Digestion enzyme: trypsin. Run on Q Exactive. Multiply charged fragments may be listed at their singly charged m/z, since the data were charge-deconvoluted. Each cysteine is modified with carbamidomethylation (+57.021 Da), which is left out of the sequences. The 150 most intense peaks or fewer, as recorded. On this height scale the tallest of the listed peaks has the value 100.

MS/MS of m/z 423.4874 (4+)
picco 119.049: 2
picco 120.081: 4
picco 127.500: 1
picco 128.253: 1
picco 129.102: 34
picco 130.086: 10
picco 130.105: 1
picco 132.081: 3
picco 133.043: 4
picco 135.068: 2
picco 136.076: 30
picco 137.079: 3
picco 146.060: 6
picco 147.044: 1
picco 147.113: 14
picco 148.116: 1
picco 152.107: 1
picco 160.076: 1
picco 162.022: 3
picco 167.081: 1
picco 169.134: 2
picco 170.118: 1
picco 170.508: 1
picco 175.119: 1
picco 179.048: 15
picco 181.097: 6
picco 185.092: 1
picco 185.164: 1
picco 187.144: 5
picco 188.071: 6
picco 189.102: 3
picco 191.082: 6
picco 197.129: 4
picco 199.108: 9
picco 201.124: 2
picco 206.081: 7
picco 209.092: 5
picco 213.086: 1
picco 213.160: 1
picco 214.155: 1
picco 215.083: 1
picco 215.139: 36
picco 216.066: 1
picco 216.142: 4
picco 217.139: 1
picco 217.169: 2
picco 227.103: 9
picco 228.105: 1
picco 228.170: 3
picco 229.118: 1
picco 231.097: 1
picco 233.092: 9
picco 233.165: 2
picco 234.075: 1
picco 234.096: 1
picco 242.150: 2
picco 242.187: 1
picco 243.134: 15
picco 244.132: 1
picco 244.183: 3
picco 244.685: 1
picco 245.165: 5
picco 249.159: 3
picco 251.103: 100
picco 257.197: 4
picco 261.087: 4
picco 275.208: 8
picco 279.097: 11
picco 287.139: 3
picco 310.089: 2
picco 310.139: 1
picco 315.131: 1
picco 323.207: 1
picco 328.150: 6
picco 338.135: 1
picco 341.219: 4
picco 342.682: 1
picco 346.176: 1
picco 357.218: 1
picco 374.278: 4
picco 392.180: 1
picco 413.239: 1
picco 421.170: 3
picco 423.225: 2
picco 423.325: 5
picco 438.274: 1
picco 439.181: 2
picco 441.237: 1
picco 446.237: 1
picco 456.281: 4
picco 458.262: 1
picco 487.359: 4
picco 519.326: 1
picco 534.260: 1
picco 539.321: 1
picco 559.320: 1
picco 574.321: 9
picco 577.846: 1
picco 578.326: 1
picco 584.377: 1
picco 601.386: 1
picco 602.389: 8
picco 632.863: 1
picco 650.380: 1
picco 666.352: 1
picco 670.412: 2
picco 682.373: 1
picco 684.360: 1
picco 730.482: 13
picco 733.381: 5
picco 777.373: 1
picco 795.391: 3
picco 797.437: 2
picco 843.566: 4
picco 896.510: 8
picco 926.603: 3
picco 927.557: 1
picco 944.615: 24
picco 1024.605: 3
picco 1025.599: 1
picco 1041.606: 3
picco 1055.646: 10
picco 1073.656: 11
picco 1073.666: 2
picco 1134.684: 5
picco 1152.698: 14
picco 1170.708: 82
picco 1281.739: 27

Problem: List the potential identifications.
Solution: DYLEPETIKDLVKK
Probability: 99%

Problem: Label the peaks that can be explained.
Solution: 147.113 -> y1, 275.208 -> y2, 374.278 -> y3, 487.359 -> y4, 244.183 -> y4(2+), 602.389 -> y5, 730.482 -> y6, 843.566 -> y7, 944.615 -> y8, 1073.656 -> y9, 1170.708 -> y10, 650.380 -> y11(2+), 279.097 -> b2, 392.180 -> b3, 129.102 -> y1-H2O, 130.086 -> y1-NH3, 257.197 -> y2-H2O, 584.377 -> y5-H2O, 926.603 -> y8-H2O, 1055.646 -> y9-H2O, 1152.698 -> y10-H2O, 1281.739 -> y11-H2O, 261.087 -> b2-H2O, 251.103 -> a2, 185.164 -> LV-CO internal, 187.144 -> TI-CO internal, 197.129 -> TI-H2O internal, 199.108 -> EP-CO internal, 201.124 -> DL-CO internal, 209.092 -> EP-H2O internal, 213.086 -> ET-H2O internal, 213.160 -> LV internal, 215.139 -> TI internal, 227.103 -> EP internal, 228.170 -> VK internal, 229.118 -> DL internal, 231.097 -> ET internal, 242.187 -> IK internal, 243.134 -> LE internal, 310.139 -> PET-H2O internal, 328.150 -> PET internal, 441.237 -> PETI internal, 456.281 -> KDLV internal, 458.262 -> TIKD internal, 684.360 -> PETIKD internal, 136.076 -> Y immonium, 130.105 -> y1-H2O 13C, 137.079 -> Y immonium 13C, 148.116 -> y1 13C, 216.142 -> TI internal 13C, 228.105 -> EP internal 13C, 244.685 -> y4(2+) 13C

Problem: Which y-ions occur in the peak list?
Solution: y1, y2, y3, y4, y5, y6, y7, y8, y9, y10 and y11.

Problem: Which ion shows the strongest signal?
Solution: Peak at m/z 251.103, assigned a2: the first 2 residues (DY), charge 1+, minus CO.

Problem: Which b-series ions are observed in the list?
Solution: b2 and b3.

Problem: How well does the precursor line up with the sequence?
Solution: The theoretical value, m/z 423.4870, yields a relative error of +0.9 ppm.